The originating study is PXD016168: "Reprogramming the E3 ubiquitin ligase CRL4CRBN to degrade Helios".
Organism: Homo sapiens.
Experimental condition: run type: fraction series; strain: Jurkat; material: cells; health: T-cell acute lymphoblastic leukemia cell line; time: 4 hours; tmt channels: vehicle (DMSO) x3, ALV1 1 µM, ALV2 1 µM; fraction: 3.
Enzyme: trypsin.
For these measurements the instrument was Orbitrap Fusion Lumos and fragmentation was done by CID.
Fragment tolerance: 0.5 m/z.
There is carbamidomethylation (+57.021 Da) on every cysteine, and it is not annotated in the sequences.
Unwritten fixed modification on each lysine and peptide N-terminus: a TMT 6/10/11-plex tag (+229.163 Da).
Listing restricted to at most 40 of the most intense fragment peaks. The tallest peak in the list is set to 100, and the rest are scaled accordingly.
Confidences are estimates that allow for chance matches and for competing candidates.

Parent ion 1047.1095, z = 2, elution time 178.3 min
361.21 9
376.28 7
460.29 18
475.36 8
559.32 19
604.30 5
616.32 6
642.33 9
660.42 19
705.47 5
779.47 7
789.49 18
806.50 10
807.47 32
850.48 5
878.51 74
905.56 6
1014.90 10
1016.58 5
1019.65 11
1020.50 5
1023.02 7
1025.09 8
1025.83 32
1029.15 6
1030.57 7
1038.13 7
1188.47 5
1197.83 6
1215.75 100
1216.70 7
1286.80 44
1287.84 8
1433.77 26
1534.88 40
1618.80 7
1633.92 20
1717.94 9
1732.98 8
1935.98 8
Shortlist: {"MVVTFAPVNVTTEVK": 0.99}
Molecular formula: C90[13C]8H163N19[15N]2O26S
Monoisotopic mass: 2092.2008 Da
Mass error: +1.7 ppm
Explained intensity: 84%
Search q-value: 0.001
Precursor neutral mass: 2092.204 Da
Fragment assignments:
m/z 376.28: y1+
m/z 475.36: y2+
m/z 604.30: y3+
m/z 705.47: y4+
m/z 806.50: y5+
m/z 905.56: y6+
m/z 1019.65: y7+
m/z 1215.75: y9+
m/z 1286.80: y10+
m/z 1433.77: y11+
m/z 1534.88: y12+
m/z 1633.92: y13+
m/z 1732.98: y14+
m/z 361.21: b1+
m/z 460.29: b2+
m/z 559.32: b3+
m/z 660.42: b4+
m/z 807.47: b5+
m/z 878.51: b6+
m/z 1618.80: b13+
m/z 1717.94: b14+
m/z 1197.83: y9-H2O+
m/z 642.33: b4-H2O+
m/z 779.47: a5+
m/z 850.48: a6+
m/z 789.49: b5-H2O+ or y5-NH3+
m/z 1038.13: p-H2O++
m/z 1020.50: y7+ M+1
m/z 1216.70: y9+ M+1